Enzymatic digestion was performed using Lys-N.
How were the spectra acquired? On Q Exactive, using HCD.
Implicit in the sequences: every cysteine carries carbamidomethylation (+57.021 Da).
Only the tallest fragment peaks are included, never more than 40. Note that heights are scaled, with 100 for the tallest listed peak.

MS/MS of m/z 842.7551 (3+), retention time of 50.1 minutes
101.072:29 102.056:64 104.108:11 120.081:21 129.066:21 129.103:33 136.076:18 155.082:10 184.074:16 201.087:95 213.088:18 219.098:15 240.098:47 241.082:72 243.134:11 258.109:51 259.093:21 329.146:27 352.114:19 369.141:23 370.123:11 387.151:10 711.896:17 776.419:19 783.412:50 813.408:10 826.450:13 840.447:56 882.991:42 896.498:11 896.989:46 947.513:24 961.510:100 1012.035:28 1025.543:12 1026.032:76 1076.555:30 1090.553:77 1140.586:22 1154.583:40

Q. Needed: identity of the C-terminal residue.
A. That is alanine (A).

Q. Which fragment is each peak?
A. b16 2+ 961.510, y2-H2O 201.087, b18 2+ 1090.553, b17 2+ 1026.032, internal EE-H2O 241.082, immonium E 102.056, b14 2+ 840.447, internal EQ 258.109, b7 783.412, internal EQ-H2O 240.098, b15 2+ 896.989, b19 2+ 1154.583, immonium Q 101.072, y3-H2O 329.146, internal EEQ-H2O 369.141, internal EE 259.093, b13 2+ 776.419, b12 2+ 711.896, y2 219.098, b9 1025.543, b8 896.498, internal LE 243.134, internal EEQ 387.151

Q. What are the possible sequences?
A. VRNLNADLEQLREQLEEEQEA
Confidence: 99%
Close rivals: -